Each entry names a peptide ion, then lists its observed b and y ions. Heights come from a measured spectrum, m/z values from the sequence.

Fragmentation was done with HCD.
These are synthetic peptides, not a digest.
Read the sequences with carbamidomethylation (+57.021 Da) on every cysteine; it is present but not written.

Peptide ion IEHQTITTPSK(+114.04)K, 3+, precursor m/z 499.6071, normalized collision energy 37
147.113  100 (y1)
243.134  40 (b2)
287.171  310 (y4++)
305.153  40 (b5++)
380.193  220 (b3)
389.251  320 (y2)
476.283  370 (y3)
508.251  200 (b4)
573.336  1000 (y4)
609.299  410 (b5)
674.383  110 (y5)
722.383  110 (b6)
775.431  120 (y6)
823.431  50 (b7)

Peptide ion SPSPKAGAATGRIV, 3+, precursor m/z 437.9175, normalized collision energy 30
118.086  74 (y1)
185.092  778 (b2)
272.124  74 (b3)
273.174  148 (y5++)
284.658  19 (b6++)
348.687  37 (b8++)
387.271  37 (y3)
444.293  722 (y4)
472.288  352 (y10++)
497.272  74 (b5)
520.814  889 (y11++)
541.291  315 (b12++)
545.341  1000 (y5)
564.330  944 (y12++)
568.309  296 (b6)
612.857  130 (y13++)
616.378  426 (y6)
625.330  56 (b7)
687.415  74 (y7)
696.367  259 (b8)
744.436  407 (y8)
767.405  111 (b9)
815.473  556 (y9)
943.568  93 (y10)

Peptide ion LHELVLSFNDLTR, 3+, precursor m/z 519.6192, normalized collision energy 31
175.119  230 (y1)
251.150  320 (b2)
276.167  90 (y2)
380.193  410 (b3)
389.251  460 (y3)
493.277  520 (b4)
504.278  420 (y4)
592.345  1000 (b5)
618.321  820 (y5)
705.429  290 (b6)
765.389  250 (y6)
792.461  220 (b7)
852.421  370 (y7)
965.505  50 (y8)

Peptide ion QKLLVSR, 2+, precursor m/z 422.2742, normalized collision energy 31
175.119  190 (y1)
257.161  10 (b2)
262.151  220 (y2)
358.245  50 (y6++)
361.219  410 (y3)
370.245  40 (b3)
474.303  640 (y4)
587.388  1000 (y5)
715.482  50 (y6)

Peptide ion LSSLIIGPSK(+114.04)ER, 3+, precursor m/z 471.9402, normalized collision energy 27
175.119  30 (y1)
201.123  260 (b2)
288.155  160 (b3)
304.162  50 (y2)
365.696  370 (y5++)
394.206  300 (y6++)
401.239  300 (b4)
450.749  200 (y7++)
507.291  90 (y8++)
514.324  150 (b5)
546.299  60 (y3)
563.833  20 (y9++)
607.349  40 (y10++)
633.331  150 (y4)
650.865  50 (y11++)
730.384  440 (y5)
787.406  1000 (y6)
900.490  440 (y7)
1013.574  60 (y8)

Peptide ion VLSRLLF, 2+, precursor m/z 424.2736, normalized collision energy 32
166.086  180 (y1)
213.160  60 (b2)
279.170  30 (y2)
456.293  90 (b4)
548.355  30 (y4)
569.377  90 (b5)
635.388  1000 (y5)
682.461  60 (b6)
748.472  520 (y6)